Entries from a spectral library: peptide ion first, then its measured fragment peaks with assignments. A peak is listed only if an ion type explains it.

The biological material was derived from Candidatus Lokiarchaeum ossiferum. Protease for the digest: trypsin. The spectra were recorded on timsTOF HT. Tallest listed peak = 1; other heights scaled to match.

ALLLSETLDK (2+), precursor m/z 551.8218
262.143=0.023 y2
298.210=0.157 b3
375.224=0.050 y3
431.214=0.094 int. LSET
450.758=0.068 y8-H2O++
459.767=0.026 y8++
476.269=0.065 y4
516.308=0.029 y9++
543.317=0.028 p-NH3++
587.303=0.027 y5-H2O
605.313=0.166 y5
674.349=0.024 y6-H2O
692.344=0.994 y6
787.425=0.091 y7-H2O
805.432=1.000 y7
900.504=0.041 y8-H2O
918.515=0.961 y8
P(correct): 0.99

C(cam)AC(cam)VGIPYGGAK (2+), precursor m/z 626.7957
204.079=0.056 a2
232.072=0.070 b2
275.171=0.011 y3
317.126=0.062 int. C(cam)VG
332.190=0.092 y4
364.110=0.041 a3
375.166=0.019 int. PYGG
388.163=0.011 int. AC(cam)VG
392.104=0.393 b3
446.204=0.039 int. PYGGA
463.178=0.061 a4
491.175=0.088 b4
495.251=0.039 y5
511.262=0.060 y10++
520.200=0.018 a5
548.197=0.128 b5
592.309=1.000 y6
617.788=0.072 p-H2O++
633.283=0.071 a6
643.269=0.019 b6-H2O
661.281=0.045 b6
705.394=0.116 y7
758.328=0.012 b7
762.416=0.822 y8
861.486=0.306 y9
1021.515=0.347 y10
1092.544=0.062 y11
P(correct): 0.99

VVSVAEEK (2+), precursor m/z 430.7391
258.145=0.037 y2-H2O
276.151=0.015 y2
387.189=0.071 y3-H2O
405.197=0.095 y3
476.233=0.241 y4
575.301=0.159 y5
662.338=1.000 y6
761.401=0.216 y7
P(correct): 0.99

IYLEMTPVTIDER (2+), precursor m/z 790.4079
243.132=0.032 int. LE
249.155=0.050 a2
277.153=0.137 b2
304.163=0.118 y2
390.236=0.031 b3
406.196=0.054 int. YLE
519.277=0.184 b4
622.323=0.085 a5
633.319=0.096 y5
643.331=0.080 y11-H2O++
650.318=0.112 b5
652.321=0.035 y11++
733.864=0.047 y12++
751.369=0.104 b6
781.901=0.124 p-NH3++
829.443=1.000 y7
912.471=0.038 y8-H2O
930.482=0.380 y8
947.484=0.028 b8
1061.527=0.444 y9
1190.579=0.177 y10
1303.660=0.168 y11
P(correct): 0.99

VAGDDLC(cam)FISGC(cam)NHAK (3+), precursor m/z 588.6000
458.193=0.089 b5
653.809=0.066 y11++
686.303=0.158 y6
711.326=0.094 y12++
731.300=0.083 b7
768.831=0.189 y13++
773.338=1.000 y7
788.336=0.108 y14-H2O++
797.351=0.072 y14++
832.862=0.265 y15++
886.420=0.238 y8
1015.477=0.067 y9-H2O
1193.541=0.089 y10
P(correct): 0.99

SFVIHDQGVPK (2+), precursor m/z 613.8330
334.173=0.267 b3
496.779=0.126 y9++
570.315=0.382 y10++
643.348=0.310 y6
699.341=0.908 b6
780.401=1.000 y7
827.405=0.177 b7
828.406=0.177 b7 isotope
876.472=0.231 y8-NH3
884.431=0.133 b8
893.489=0.090 y8
955.505=0.351 a9
965.489=0.282 b9-H2O
975.524=0.139 y9-NH3
983.503=0.374 b9
992.551=0.274 y9
P(correct): 0.99